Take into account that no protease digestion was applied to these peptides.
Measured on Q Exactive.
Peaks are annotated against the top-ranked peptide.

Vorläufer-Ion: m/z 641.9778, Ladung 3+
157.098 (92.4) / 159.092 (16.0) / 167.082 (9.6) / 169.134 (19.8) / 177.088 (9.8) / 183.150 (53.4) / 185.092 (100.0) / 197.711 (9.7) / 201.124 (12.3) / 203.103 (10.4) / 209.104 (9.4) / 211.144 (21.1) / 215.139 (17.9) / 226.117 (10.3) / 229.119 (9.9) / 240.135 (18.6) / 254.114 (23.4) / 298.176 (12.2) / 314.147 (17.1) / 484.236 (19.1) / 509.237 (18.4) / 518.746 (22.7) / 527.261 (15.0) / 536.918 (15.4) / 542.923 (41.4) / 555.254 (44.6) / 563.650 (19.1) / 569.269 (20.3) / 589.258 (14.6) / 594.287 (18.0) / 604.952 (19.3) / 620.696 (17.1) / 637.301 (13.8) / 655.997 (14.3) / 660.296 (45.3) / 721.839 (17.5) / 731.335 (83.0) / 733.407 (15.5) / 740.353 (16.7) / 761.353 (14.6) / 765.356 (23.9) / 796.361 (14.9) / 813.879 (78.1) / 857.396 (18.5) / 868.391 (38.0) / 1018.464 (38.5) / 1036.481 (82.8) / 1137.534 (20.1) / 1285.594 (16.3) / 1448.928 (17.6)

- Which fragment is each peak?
  177.09  y2 +AS
314.15  y3 +H
589.26  y6 +TSS
660.30  y7 +A
731.34  y8 +A
868.39  y9 +H
1036.48  y11 +PA
518.75  y11(2+)
1137.53  y12 +T
569.27  y12(2+)
721.84  y15(2+) +SAF
765.36  y16(2+) +S
813.88  y17(2+) +P
542.92  y17(3+)
857.40  y18(2+) +S
211.14  b2 +IP
298.18  b3 +S
1018.46  y11-H2O
183.15  a2
157.10  PS-CO internal
167.08  PS-H2O internal
185.09  PS internal
209.10  AH internal

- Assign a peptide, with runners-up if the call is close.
  IPSPSSAFTPAHAATSSHAS, probability 0.99